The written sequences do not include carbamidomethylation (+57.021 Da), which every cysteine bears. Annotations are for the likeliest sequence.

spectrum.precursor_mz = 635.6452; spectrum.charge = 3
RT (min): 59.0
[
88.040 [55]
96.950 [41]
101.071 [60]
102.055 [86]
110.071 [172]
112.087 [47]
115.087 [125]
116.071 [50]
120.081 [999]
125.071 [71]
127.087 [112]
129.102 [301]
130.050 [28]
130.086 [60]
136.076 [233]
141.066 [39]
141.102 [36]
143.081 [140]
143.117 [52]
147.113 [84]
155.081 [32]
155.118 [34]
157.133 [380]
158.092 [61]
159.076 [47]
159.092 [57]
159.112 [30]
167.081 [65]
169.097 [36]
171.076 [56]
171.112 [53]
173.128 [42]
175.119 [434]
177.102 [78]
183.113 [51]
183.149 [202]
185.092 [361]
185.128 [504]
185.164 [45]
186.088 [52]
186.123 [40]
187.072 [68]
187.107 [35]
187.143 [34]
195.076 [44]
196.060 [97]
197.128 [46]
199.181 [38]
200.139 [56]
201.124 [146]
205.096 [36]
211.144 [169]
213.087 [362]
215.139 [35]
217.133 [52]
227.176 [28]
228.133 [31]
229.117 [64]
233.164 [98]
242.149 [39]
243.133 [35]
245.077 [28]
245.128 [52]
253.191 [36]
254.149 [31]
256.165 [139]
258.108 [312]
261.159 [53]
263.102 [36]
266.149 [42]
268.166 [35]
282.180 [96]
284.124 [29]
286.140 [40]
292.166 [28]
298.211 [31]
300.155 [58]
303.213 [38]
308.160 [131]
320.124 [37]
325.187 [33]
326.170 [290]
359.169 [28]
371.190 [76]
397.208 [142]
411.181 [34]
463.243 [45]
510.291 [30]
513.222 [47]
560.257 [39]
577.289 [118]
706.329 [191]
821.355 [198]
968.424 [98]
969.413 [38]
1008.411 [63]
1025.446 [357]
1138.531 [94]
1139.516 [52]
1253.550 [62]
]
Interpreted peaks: 88.04 -> a1+ | 102.06 -> Imm-E | 112.09 -> Imm-R-NH3 | 115.09 -> AA-CO internal | 120.08 -> Imm-F | 143.08 -> AA internal | 143.12 -> LG-CO internal | 157.13 -> LA-CO internal | 158.09 -> y1-NH3+ | 159.08 -> AD-CO internal | 171.11 -> LG internal | 175.12 -> y1+ | 177.10 -> GF-CO internal | 183.15 -> PL-CO internal | 185.09 -> a2+ | 185.13 -> LA internal | 187.07 -> AD internal | 195.08 -> b2-H2O+ | 201.12 -> DL-CO internal | 205.10 -> GF internal | 211.14 -> PL internal | 213.09 -> b2+ | 229.12 -> DL internal | 245.08 -> DE internal | 256.17 -> ALA internal | 258.11 -> AAD internal | 263.10 -> FD internal | 282.18 -> PLA internal | 286.14 -> DLG internal | 298.21 -> LAL internal | 300.16 -> ADL internal | 303.21 -> y2+ | 308.16 -> b3-H2O+ | 320.12 -> GFD internal | 326.17 -> b3+ | 371.19 -> LAAD internal | 397.21 -> b4+ | 411.18 -> y6++ | 463.24 -> y3+ | 510.29 -> b5+ | 513.22 -> y8++ | 560.26 -> y4-NH3+ | 577.29 -> y4+ | 706.33 -> y5+ | 821.36 -> y6+ | 968.42 -> y7+ | 1008.41 -> y8-NH3+ | 1025.45 -> y8+ | 1138.53 -> y9+ | 1253.55 -> y10+
Possible sequences:
#1 DPLALAADLGFDENCKR, probability 0.99
Modifications: only the fixed ones
Molecular formula: C81H129N23O28S
Mass error: +2.1 ppm
Bonds covered: 14 of 16
Neutral mass: 1903.914 Da
Order taken from the database: D1-P2

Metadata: The enzyme used for digestion was trypsin. Peptides were fragmented with HCD.